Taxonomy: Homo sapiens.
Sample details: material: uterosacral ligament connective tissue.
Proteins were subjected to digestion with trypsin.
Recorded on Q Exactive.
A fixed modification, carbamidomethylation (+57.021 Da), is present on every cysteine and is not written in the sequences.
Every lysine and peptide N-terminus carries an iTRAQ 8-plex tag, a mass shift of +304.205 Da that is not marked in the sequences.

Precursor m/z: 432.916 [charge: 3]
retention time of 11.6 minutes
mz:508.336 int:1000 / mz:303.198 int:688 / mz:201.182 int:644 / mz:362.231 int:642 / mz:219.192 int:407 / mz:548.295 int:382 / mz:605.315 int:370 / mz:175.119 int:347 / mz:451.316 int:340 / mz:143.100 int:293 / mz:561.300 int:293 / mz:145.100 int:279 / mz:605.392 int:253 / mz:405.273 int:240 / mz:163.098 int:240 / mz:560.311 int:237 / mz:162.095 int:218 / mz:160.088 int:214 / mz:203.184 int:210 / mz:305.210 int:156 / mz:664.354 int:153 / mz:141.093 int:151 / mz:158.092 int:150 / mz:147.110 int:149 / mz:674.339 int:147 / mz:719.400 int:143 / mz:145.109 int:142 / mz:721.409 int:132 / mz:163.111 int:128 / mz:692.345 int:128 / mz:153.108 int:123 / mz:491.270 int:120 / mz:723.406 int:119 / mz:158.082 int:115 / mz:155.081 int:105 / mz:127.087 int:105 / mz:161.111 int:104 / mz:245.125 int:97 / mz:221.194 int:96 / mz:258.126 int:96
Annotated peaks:
451.316: y1
508.336: y2
605.392: y3
303.198: y3++
362.231: b1
548.295: b3
605.315: b4
692.345: b5
674.339: b5-H2O
405.273: a2
664.354: a5
127.087: internal PG-CO
155.081: internal PG
305.210: cleaved tag
First choice: GADGSPGK (high, 99%)
PTMs: only the fixed ones
Formula: C41[13C]14H93N15[15N]2O18
Cleavages seen: 6 of 7
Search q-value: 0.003
Taxon: Homo sapiens
Order taken from the database: A2-D3